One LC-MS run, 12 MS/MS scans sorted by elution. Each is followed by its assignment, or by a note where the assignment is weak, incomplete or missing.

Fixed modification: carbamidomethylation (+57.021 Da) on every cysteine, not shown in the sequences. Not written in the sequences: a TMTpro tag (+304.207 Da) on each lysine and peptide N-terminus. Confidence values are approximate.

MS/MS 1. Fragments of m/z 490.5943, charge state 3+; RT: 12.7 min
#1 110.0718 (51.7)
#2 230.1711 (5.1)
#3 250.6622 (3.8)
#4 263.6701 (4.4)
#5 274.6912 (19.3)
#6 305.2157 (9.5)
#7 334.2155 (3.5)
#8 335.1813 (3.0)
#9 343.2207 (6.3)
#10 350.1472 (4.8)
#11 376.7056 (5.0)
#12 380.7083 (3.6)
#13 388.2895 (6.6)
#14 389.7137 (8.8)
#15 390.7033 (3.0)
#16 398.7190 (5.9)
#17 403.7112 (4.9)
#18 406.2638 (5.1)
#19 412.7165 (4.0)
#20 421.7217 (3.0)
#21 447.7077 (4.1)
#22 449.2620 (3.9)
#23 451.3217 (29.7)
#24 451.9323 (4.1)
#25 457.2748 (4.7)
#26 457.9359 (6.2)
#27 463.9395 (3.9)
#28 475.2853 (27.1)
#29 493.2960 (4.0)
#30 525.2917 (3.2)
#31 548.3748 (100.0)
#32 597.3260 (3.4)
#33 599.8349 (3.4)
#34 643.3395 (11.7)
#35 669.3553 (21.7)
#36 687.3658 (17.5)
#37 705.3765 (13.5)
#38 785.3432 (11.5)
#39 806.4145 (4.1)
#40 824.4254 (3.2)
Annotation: 451.3217 -> y1 +K | 548.3748 -> y2 +P | 274.6912 -> y2++ | 343.2207 -> y3++ +H | 449.2620 -> y5++ +PD | 406.2638 -> b1 +T | 785.3432 -> b4 +S[+79.9663]PD | 475.2853 -> b2-H3PO4 | 687.3658 -> b4-H3PO4 | 824.4254 -> b5-H3PO4 | 412.7165 -> b5-H3PO4++ | 457.9359 -> parent-H3PO4+++ | 350.1472 -> internal-PDH | 110.0718 -> imm(H) | 305.2157 -> tag ion
Assignment: TS[+79.9663]PDHPK (prob. 98%)
PTMs: phosphorylation on S2 | Bonds covered: 5 of 6 | Taxon: Mus musculus | Measured neutral mass: 1468.761 Da | Order taken from the database: P3-D4

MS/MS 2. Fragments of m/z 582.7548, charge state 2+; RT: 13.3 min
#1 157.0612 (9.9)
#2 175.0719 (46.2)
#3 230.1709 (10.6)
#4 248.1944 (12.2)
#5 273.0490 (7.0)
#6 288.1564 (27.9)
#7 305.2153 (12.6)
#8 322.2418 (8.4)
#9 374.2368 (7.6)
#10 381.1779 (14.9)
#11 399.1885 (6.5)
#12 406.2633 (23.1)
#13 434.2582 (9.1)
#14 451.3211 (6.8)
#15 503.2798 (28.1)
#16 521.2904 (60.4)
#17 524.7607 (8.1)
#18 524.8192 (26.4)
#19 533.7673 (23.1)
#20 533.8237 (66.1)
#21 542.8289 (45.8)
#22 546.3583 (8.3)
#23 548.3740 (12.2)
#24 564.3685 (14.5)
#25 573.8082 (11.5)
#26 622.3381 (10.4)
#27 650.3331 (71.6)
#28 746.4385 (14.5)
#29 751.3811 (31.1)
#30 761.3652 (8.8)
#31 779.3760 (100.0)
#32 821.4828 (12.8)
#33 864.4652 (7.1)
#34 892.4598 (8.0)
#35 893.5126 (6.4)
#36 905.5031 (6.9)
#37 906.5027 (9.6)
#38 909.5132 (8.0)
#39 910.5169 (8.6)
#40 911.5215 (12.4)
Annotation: 273.0490 -> y2 +S[+79.9663]S | 406.2633 -> b1 +T | 521.2904 -> b2 +D | 650.3331 -> b3 +E | 779.3760 -> b4 +E | 892.4598 -> b5 +I | 175.0719 -> y2-H3PO4 | 288.1564 -> y3-H3PO4 | 503.2798 -> b2-H2O | 761.3652 -> b4-H2O | 622.3381 -> a3 | 751.3811 -> a4 | 864.4652 -> a5 | 533.7673 -> parent-H3PO4++ | 305.2153 -> tag ion
Assignment: TDEEIS[+79.9663]S (prob. 80%); TDEEISS[+79.9663] (prob. 20%)
Same sequence; the site is what is uncertain.
Taxon: Mus musculus | Measured neutral mass: 1163.495 Da

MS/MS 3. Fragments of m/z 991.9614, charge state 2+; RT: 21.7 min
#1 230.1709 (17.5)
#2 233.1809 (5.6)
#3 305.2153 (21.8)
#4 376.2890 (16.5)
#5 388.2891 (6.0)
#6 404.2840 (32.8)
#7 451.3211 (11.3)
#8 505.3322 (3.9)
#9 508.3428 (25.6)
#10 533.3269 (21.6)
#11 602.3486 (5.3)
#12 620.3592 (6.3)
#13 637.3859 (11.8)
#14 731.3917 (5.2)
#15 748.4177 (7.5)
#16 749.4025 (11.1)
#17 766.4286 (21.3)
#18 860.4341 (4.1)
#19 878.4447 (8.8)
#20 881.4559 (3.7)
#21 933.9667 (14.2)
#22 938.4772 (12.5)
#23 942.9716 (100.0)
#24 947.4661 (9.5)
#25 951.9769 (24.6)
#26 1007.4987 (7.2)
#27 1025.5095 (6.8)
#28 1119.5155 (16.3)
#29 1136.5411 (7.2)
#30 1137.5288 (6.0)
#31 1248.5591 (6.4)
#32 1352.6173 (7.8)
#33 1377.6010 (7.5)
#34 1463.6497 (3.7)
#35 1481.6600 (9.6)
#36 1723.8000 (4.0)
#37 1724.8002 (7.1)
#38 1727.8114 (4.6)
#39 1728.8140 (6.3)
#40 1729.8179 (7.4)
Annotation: 451.3211 -> y1 +K | 508.3428 -> y2 +G | 637.3859 -> y3 +E | 766.4286 -> y4 +E | 881.4559 -> y5 +D | 938.4772 -> y6 +G | 404.2840 -> b1 +V | 533.3269 -> b2 +E | 620.3592 -> b3 +S | 749.4025 -> b4 +E | 878.4447 -> b5 +E | 748.4177 -> y4-H2O | 1007.4987 -> y7-H3PO4 | 1136.5411 -> y8-H3PO4 | 1352.6173 -> y10-H3PO4 | 1481.6600 -> y11-H3PO4 | 602.3486 -> b3-H2O | 731.3917 -> b4-H2O | 860.4341 -> b5-H2O | 947.4661 -> b6-H3PO4 | 1119.5155 -> b8-H3PO4 | 1248.5591 -> b9-H3PO4 | 1377.6010 -> b10-H3PO4 | 376.2890 -> a1 | 505.3322 -> a2 | 942.9716 -> parent-H3PO4++ | 305.2153 -> tag ion
Assignment: VESEES[+79.9663]GDEEGK (prob. 98%)
PTMs: phosphorylation on S6 | Bonds covered: 11 of 11 | Taxon: Mus musculus | Measured neutral mass: 1981.908 Da | Order taken from the database: none

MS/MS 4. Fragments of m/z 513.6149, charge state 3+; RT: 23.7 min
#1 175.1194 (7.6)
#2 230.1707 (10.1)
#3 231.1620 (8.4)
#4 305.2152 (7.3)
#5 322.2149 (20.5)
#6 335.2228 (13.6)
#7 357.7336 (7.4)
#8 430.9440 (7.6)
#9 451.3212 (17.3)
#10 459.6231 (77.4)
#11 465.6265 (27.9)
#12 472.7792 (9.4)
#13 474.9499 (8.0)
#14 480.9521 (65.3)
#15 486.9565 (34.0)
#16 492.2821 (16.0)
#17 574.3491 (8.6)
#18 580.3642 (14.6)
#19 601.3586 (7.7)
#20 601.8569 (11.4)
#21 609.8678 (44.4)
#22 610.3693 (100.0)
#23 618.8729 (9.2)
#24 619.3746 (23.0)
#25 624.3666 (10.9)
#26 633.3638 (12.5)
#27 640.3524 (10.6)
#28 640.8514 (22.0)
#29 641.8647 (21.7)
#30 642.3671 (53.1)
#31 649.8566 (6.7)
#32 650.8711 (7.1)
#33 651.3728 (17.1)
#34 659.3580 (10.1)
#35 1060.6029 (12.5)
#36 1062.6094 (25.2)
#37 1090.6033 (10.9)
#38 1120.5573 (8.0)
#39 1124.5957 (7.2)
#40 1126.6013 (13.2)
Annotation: 451.3212 -> y1 +K | 580.3642 -> y2 +E | 231.1620 -> b1++ +R | 322.2149 -> b3-H3PO4++ | 357.7336 -> b4-H3PO4++ | 480.9521 -> parent-H3PO4+++ | 492.2821 -> parent-CH4SO+++ | 305.2152 -> tag ion
Assignment: RLS[+79.9663]AM[+15.9949]EK (prob. 99%)
PTMs: phosphorylation on S3 and oxidation on M5 | Bonds covered: 3 of 6 | Taxon: Mus musculus | Measured neutral mass: 1537.823 Da | Order taken from the database: L2-M5

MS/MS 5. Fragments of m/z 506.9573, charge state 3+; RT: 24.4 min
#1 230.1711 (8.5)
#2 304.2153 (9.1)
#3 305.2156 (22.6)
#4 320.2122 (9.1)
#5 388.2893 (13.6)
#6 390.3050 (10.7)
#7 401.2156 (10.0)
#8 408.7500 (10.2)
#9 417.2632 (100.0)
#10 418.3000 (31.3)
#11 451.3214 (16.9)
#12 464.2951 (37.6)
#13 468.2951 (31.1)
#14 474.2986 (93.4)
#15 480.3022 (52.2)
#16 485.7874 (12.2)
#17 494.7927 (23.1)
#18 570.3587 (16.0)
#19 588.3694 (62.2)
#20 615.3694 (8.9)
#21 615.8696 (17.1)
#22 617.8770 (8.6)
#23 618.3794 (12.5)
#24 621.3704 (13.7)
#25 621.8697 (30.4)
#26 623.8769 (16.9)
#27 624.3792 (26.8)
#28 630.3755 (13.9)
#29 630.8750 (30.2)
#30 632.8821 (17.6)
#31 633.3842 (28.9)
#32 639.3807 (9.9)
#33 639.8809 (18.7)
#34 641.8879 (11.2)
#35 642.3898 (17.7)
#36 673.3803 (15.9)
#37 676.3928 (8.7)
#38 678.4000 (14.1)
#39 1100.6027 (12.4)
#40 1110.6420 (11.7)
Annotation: 451.3214 -> y1 +K | 304.2153 -> y2++ +R | 417.2632 -> y4++ +PE | 418.3000 -> b1 +I | 408.7500 -> y4-NH3++ | 588.3694 -> b3-H3PO4 | 485.7874 -> b6-H3PO4++ | 390.3050 -> a1 | 474.2986 -> parent-H3PO4+++ | 305.2156 -> tag ion
Assignment: IST[+79.9663]PERK (prob. 60%); IS[+79.9663]TPERK (prob. 40%)
Same sequence; the site is what is uncertain.
Taxon: Mus musculus | Measured neutral mass: 1517.850 Da

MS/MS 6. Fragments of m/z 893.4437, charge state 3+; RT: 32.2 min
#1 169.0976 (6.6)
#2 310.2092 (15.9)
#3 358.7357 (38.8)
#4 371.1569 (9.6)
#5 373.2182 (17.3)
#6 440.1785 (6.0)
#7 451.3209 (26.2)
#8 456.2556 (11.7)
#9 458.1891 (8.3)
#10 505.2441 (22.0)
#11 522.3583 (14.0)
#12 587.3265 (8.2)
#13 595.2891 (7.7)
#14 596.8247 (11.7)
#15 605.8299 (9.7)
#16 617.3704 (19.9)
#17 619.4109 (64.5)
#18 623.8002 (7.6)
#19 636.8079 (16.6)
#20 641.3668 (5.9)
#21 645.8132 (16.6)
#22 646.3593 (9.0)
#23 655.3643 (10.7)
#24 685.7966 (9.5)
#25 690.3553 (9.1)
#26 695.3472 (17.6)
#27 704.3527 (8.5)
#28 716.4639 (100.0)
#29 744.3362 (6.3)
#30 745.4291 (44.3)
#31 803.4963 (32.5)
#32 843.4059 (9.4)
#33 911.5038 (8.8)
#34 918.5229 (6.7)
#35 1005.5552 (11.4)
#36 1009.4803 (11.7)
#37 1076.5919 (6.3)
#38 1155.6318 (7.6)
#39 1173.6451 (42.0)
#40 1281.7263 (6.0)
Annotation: 451.3209 -> y1 +K | 522.3583 -> y2 +A | 619.4109 -> y3 +P | 310.2092 -> y3++ | 716.4639 -> y4 +P | 358.7357 -> y4++ | 803.4963 -> y5 +S | 918.5229 -> y6 +D | 1005.5552 -> y7 +S | 1076.5919 -> y8 +A | 1173.6451 -> y9 +P | 587.3265 -> y9++ | 843.4059 -> b4 | 1155.6318 -> y9-H2O | 617.3704 -> b3-H3PO4 | 745.4291 -> b4-H3PO4 | 373.2182 -> b4-H3PO4++ | 1009.4803 -> b6-H3PO4 | 505.2441 -> b6-H3PO4++ | 704.3527 -> b10-H3PO4++ | 744.3362 -> b10-H2O++ | 169.0976 -> internal-PA | 371.1569 -> internal-PASD | 458.1891 -> internal-PASDS
Assignment: RSS[+79.9663]QPS[+79.9663]PTTVPASDSPPAK (prob. 50%); RS[+79.9663]SQPS[+79.9663]PTTVPASDSPPAK (prob. 45%)
Same sequence; the site is what is uncertain.
Taxon: Mus musculus | Measured neutral mass: 2677.309 Da

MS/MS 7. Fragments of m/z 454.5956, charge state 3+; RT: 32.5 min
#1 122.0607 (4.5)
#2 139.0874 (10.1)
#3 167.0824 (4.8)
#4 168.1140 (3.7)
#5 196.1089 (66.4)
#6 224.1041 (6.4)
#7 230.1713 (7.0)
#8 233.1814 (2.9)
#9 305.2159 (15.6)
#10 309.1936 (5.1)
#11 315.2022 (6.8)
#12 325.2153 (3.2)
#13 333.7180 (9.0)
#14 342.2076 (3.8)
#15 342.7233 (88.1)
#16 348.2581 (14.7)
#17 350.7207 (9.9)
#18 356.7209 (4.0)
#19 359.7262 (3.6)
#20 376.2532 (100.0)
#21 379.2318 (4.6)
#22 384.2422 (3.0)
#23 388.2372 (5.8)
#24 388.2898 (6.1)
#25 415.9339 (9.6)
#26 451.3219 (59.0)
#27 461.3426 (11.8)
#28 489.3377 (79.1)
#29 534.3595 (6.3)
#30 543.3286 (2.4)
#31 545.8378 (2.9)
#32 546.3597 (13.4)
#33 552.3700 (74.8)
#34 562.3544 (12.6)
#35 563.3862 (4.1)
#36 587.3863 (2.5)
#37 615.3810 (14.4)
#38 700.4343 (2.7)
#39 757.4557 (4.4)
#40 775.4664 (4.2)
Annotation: 451.3219 -> y1 +K | 552.3700 -> y2 +T | 325.2153 -> y3++ +P | 376.2532 -> b1 +A | 489.3377 -> b2 +L | 546.3597 -> b3 +G | 534.3595 -> y2-H2O | 359.7262 -> y4-H3PO4++ | 775.4664 -> y5-H3PO4 | 388.2372 -> y5-H3PO4++ | 615.3810 -> b4-H3PO4 | 348.2581 -> a1 | 461.3426 -> a2 | 305.2159 -> tag ion
Assignment: ALGS[+79.9663]PTK (prob. 99%)
PTMs: phosphorylation on S4 | Bonds covered: 6 of 6 | Taxon: Mus musculus | Measured neutral mass: 1360.765 Da | Order taken from the database: none

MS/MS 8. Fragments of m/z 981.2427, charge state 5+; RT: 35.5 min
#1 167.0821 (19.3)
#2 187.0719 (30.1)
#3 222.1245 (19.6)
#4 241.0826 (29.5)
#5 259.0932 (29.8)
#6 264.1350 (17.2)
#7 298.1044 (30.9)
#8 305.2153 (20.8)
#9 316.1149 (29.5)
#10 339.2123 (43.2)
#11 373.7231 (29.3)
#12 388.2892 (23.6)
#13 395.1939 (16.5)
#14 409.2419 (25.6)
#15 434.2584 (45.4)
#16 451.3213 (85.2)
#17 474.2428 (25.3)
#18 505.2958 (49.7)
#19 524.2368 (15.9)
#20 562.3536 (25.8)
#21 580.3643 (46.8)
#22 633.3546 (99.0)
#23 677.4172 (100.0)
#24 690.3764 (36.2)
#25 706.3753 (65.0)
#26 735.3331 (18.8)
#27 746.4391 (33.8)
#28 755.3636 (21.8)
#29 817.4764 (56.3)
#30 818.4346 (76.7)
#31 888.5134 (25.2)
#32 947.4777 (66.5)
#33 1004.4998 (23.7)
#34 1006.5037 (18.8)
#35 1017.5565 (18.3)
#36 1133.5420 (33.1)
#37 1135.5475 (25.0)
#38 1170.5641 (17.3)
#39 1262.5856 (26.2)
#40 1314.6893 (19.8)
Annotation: 451.3213 -> y1 +K | 580.3643 -> y2 +E | 677.4172 -> y3 +P | 339.2123 -> y3++ | 755.3636 -> y11++ | 434.2584 -> b1 +E | 505.2958 -> b2 +A | 633.3546 -> b3 +Q | 690.3764 -> b4 +G | 818.4346 -> b5 +Q | 947.4777 -> b6 +E | 1004.4998 -> b7 +G | 1133.5420 -> b8 +E | 1262.5856 -> b9 +E | 562.3536 -> y2-H2O | 746.4391 -> y4-H3PO4 | 373.7231 -> y4-H3PO4++ | 817.4764 -> y5-H3PO4 | 409.2419 -> y5-H3PO4++ | 888.5134 -> y6-H3PO4 | 1017.5565 -> y7-H3PO4 | 1314.6893 -> y10-H3PO4 | 706.3753 -> y11-H3PO4++ | 187.0719 -> internal-EG | 241.0826 -> internal-EE-H2O | 259.0932 -> internal-EE | 298.1044 -> internal-EGE-H2O | 316.1149 -> internal-EGE | 395.1939 -> internal-PPAE | 524.2368 -> internal-PPAEE | 305.2153 -> tag ion
Assignment: EAQGQEGEEAEEGEEKEEEEGAAATS[+79.9663]PPAEEAAS[+79.9663]PEK (prob. 90%); EAQGQEGEEAEEGEEKEEEEGAAAT[+79.9663]SPPAEEAAS[+79.9663]PEK (prob. 5%)
Same sequence; the site is what is uncertain.
PTMs: phosphorylation on S26 and phosphorylation on S34 | Bonds covered: 13 of 36 | Taxon: Mus musculus | Measured neutral mass: 4901.177 Da | Order taken from the database: A10-S26, P27-S34

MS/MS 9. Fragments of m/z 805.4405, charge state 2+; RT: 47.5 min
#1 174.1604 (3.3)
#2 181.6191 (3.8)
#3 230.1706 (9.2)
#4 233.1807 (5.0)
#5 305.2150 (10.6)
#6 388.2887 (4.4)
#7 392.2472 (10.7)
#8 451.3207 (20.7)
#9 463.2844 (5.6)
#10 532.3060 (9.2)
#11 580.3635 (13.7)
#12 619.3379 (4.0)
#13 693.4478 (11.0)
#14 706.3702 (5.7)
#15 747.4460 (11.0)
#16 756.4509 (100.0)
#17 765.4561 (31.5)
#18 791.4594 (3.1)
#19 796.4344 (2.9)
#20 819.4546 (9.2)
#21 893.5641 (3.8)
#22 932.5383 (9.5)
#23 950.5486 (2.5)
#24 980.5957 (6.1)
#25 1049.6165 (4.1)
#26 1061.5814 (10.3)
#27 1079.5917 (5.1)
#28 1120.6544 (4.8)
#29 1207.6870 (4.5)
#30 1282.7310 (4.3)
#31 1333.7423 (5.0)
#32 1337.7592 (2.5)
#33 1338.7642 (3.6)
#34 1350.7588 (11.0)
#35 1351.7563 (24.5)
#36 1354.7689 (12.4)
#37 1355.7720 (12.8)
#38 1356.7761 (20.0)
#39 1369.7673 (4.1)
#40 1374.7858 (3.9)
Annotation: 451.3207 -> y1 +K | 580.3635 -> y2 +E | 693.4478 -> y3 +L | 893.5641 -> y5 +SL | 980.5957 -> y6 +S | 392.2472 -> b1 +S | 463.2844 -> b2 +A | 1049.6165 -> y7-H3PO4 | 1120.6544 -> y8-H3PO4 | 532.3060 -> b3-H3PO4 | 619.3379 -> b4-H3PO4 | 706.3702 -> b5-H3PO4 | 819.4546 -> b6-H3PO4 | 932.5383 -> b7-H3PO4 | 1061.5814 -> b8-H3PO4 | 756.4509 -> parent-H3PO4++ | 796.4344 -> parent-H2O++ | 305.2150 -> tag ion
Assignment: SAS[+79.9663]SSLLEK (prob. 98%)
PTMs: phosphorylation on S3 | Bonds covered: 7 of 8 | Taxon: Mus musculus | Measured neutral mass: 1608.866 Da | Order taken from the database: S5-L6

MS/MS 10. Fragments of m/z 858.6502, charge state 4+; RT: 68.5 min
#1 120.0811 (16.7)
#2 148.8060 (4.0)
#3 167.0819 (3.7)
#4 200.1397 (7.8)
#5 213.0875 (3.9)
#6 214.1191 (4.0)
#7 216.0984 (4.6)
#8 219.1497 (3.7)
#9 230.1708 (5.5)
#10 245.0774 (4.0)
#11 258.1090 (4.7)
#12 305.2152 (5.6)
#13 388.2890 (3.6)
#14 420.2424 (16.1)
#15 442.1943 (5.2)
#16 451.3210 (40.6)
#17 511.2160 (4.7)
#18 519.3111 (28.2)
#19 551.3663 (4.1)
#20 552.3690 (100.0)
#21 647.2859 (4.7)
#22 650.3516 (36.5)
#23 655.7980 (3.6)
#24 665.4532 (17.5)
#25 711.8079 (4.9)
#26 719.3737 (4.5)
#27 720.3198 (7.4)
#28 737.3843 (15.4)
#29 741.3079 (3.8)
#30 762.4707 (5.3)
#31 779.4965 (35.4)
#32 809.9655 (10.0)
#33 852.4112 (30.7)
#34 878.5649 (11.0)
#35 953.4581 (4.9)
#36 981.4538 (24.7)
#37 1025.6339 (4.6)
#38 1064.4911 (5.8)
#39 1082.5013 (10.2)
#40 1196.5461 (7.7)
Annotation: 451.3210 -> y1 +K | 552.3690 -> y2 +T | 665.4532 -> y3 +I | 779.4965 -> y4 +N | 878.5649 -> y5 +V | 1025.6339 -> y6 +F | 420.2424 -> b1 +D | 519.3111 -> b2 +V | 650.3516 -> b3 +M | 737.3843 -> b4 +S | 852.4112 -> b5 +D | 981.4538 -> b6 +E | 1082.5013 -> b7 +T | 1196.5461 -> b8 +N | 762.4707 -> y4-NH3 | 719.3737 -> b4-H2O | 1064.4911 -> b7-H2O | 953.4581 -> a6 | 214.1191 -> internal-VN | 216.0984 -> internal-TN | 245.0774 -> internal-DE | 258.1090 -> internal-QE | 442.1943 -> internal-PSQE | 120.0811 -> imm(F) | 305.2152 -> tag ion
Assignment: DVMSDETNNEETES[+79.9663]PSQEFVNITK (prob. 75%); DVMSDETNNEETESPS[+79.9663]QEFVNITK (prob. 15%); DVMSDETNNEET[+79.9663]ESPSQEFVNITK (prob. 5%)
Same sequence; the site is what is uncertain.
Taxon: Mus musculus | Measured neutral mass: 3430.572 Da

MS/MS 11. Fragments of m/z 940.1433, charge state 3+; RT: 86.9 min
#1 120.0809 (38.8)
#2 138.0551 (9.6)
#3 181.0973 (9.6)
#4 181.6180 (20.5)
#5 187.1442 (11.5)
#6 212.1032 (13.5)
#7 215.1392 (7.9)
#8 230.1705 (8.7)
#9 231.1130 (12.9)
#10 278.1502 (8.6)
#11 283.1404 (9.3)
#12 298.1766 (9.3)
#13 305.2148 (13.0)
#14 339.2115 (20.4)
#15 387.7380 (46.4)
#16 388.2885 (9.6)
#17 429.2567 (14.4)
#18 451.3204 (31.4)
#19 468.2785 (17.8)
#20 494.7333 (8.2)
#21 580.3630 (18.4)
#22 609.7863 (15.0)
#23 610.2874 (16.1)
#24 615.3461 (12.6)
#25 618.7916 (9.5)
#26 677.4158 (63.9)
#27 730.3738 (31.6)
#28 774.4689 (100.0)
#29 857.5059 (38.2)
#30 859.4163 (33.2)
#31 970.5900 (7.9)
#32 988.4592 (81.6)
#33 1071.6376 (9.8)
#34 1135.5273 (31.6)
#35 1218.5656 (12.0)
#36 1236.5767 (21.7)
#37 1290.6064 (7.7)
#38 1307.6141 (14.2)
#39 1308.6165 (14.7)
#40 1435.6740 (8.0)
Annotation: 451.3204 -> y1 +K | 580.3630 -> y2 +E | 677.4158 -> y3 +P | 339.2115 -> y3++ | 774.4689 -> y4 +P | 387.7380 -> y4++ | 468.2785 -> b1 +Y | 615.3461 -> b2 +F | 730.3738 -> b3 +D | 859.4163 -> b4 +E | 988.4592 -> b5 +E | 1135.5273 -> b6 +F | 1236.5767 -> b7 +T | 1307.6141 -> b8 +A | 1435.6740 -> b9 +Q | 857.5059 -> y5-H3PO4 | 429.2567 -> y5-H3PO4++ | 970.5900 -> y6-H3PO4 | 1071.6376 -> y7-H3PO4 | 1218.5656 -> b7-H2O | 187.1442 -> internal-TI-CO | 215.1392 -> internal-TI | 120.0809 -> imm(F) | 305.2148 -> tag ion | 1308.6165 -> b8 M+1
Assignment: YFDEEFTAQTITIT[+79.9663]PPEK (prob. 99%)
PTMs: phosphorylation on T14 | Bonds covered: 13 of 17 | Taxon: Mus musculus | Measured neutral mass: 2817.408 Da | Order taken from the database: T10-T14

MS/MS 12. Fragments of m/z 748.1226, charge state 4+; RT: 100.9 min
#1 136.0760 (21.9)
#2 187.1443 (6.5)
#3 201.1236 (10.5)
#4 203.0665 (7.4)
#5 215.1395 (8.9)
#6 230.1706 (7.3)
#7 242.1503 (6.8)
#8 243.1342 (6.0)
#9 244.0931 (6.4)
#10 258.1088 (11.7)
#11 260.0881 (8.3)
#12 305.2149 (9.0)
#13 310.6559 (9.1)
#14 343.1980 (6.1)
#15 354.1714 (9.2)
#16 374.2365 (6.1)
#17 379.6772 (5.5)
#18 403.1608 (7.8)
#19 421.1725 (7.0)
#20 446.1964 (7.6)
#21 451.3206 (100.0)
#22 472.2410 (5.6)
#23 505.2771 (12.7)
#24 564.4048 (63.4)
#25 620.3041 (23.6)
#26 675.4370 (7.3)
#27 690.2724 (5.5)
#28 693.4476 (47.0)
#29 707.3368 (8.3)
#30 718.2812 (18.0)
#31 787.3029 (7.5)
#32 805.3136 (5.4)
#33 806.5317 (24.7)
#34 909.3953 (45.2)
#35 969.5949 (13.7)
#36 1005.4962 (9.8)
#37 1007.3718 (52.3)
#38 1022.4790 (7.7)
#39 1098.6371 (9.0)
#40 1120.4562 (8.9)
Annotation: 451.3206 -> y1 +K | 564.4048 -> y2 +L | 693.4476 -> y3 +E | 806.5317 -> y4 +L | 969.5949 -> y5 +Y | 1098.6371 -> y6 +E | 718.2812 -> b3 +S[+79.9663]MD | 805.3136 -> b4 +S | 1007.3718 -> b6 +SD | 1120.4562 -> b7 +L | 675.4370 -> y3-H2O | 505.2771 -> b2-H3PO4 | 620.3041 -> b3-H3PO4 | 707.3368 -> b4-H3PO4 | 787.3029 -> b4-H2O | 909.3953 -> b6-H3PO4 | 1022.4790 -> b7-H3PO4 | 187.1443 -> internal-TL-CO | 201.1236 -> internal-LS | 203.0665 -> internal-DS | 215.1395 -> internal-TL | 242.1503 -> internal-LQ | 243.1342 -> internal-LE | 244.0931 -> internal-DGA | 258.1088 -> internal-QE | 260.0881 -> internal-SDG | 343.1980 -> internal-TLQ | 403.1608 -> internal-QEY-H2O | 421.1725 -> internal-QEY | 472.2410 -> internal-TLQE | 136.0760 -> imm(Y) | 305.2149 -> tag ion
Assignment: S[+79.9663]MDSSDLSDGAVTLQEYLELK (prob. 99%)
PTMs: phosphorylation on S1 | Bonds covered: 10 of 20 | Taxon: Mus musculus | Measured neutral mass: 2988.461 Da | Order taken from the database: S1-D3, S5-D6, S8-Q15

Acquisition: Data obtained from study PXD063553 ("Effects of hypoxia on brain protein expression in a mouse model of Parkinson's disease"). Sample origin: Mus musculus. The sample: strain: C57BL/6J; material: substantia nigra; extract: phosphopeptide enrichment (Fe-NTA); method: TMTpro multiplex, Orbitrap LC-MS/MS; mixed conditions: alpha-synuclein monomer or preformed fibril injection, normoxia (21% oxygen) or hypoxia (11% oxygen). Protein digestion was performed with trypsin. The fragmentation method was HCD.